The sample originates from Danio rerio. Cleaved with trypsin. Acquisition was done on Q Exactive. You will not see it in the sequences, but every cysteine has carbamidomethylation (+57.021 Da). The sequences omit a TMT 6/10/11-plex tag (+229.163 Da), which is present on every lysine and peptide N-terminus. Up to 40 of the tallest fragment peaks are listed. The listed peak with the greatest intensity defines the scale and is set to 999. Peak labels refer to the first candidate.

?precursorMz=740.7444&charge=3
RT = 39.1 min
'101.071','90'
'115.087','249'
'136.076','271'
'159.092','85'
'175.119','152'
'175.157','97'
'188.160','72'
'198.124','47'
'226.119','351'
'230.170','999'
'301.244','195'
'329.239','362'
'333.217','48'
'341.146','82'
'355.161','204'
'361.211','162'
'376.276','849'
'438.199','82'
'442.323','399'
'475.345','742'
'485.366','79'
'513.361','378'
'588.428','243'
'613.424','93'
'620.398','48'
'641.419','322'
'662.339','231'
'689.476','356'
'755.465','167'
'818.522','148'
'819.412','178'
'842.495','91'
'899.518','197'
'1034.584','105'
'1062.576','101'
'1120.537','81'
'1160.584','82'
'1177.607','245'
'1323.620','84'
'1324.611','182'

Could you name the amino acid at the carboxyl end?
Lysine, written K.

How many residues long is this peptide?
Its length is 16 residues.

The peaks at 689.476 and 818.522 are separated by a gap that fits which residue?
The observed gap, 129.046, agrees with the residue mass of glutamate (E), 129.043.

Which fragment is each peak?
y(1) 376.276, y(2) 475.345, y(3) 588.428, y(4) 689.476, y(5) 818.522, b(1) 329.239, b(2) 442.323, b(3) 513.361, b(4) 641.419, b(5) 755.465, b(6) 842.495, b(7) 899.518, b(8) 1062.576, b(9) 1177.607, b(9)-NH3 1160.584, a(1) 301.244, a(3) 485.366, a(4) 613.424, a(8) 1034.584, internal PQ-CO 198.124, internal PQ 226.119, internal DPQ 341.146, internal PQE 355.161, immonium Q 101.071, immonium Y 136.076, intact tag 230.170

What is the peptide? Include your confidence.
VLAQNSGYDPQETLVK (prob. 99%)